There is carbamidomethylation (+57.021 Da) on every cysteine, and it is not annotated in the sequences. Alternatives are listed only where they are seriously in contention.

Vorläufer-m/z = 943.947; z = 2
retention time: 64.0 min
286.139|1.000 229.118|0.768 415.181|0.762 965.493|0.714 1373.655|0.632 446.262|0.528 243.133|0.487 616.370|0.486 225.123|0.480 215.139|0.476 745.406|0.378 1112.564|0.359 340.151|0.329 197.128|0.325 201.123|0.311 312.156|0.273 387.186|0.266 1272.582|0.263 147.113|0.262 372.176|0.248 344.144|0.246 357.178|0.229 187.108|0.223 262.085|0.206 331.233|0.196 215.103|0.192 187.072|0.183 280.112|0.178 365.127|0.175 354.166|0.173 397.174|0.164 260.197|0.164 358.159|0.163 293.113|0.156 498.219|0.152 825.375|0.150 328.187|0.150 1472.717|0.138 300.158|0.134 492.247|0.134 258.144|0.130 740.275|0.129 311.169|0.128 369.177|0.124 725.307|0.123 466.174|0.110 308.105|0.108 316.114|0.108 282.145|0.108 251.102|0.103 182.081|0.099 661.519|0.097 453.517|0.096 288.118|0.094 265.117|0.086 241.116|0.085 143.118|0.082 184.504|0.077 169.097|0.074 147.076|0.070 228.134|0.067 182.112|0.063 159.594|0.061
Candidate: ADVEVTCFGYEGIDAIK - very high, 99%
Modified residues: only the fixed ones; Chemical formula: C83H127N19O29S; Calculated monoisotopic mass: 1885.8768 Da; Explained intensity: 66%; Cleavages seen: 13 of 16; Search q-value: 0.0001; Protein match: Eukaryotic translation initiation factor 2 subunit alpha (MMYC01_203606, A0A175W9H0); Location: 186-202; Observed mass: 1885.879 Da; Residues whose order the peaks leave open: A1-D2, G9-Y10, G12-I13
Marked peaks: 286.14 b3, 229.12 internal-VE, 415.18 b4, 965.49 y9, 1373.66 y12, 446.26 y4, 616.37 y6, 745.41 y7, 1112.56 y10, 201.12 internal-VT, 387.19 a4, 1272.58 y11, 147.11 y1, 344.14 internal-DVE, 357.18 internal-GIDA, 187.11 internal-DV-CO, 262.09 internal-TC, 331.23 y3, 215.10 internal-DV, 187.07 b2, 280.11 internal-CF-CO, 365.13 internal-CFG, 397.17 b4-H2O, 260.20 y2, 293.11 internal-YE, 328.19 internal-VEV, 1472.72 y13, 300.16 internal-EGI, 258.14 a3, 466.17 internal-TCFG, 308.11 internal-CF, 282.15 internal-EGI-H2O, 265.12 internal-YE-CO

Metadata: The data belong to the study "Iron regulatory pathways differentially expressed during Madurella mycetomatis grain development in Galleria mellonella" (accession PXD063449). Taxon: Madurella mycetomatis. Sample conditions: strain: MM55; material: mycelia; treatment: iron limitation; time: 7 days; medium: iron-deplete yeast nitrogen base with glucose and glutamine, pH 6.5; extract: SDS lysate, FASP tryptic digest. Digestion: trypsin. These are HCD spectra acquired on Q Exactive.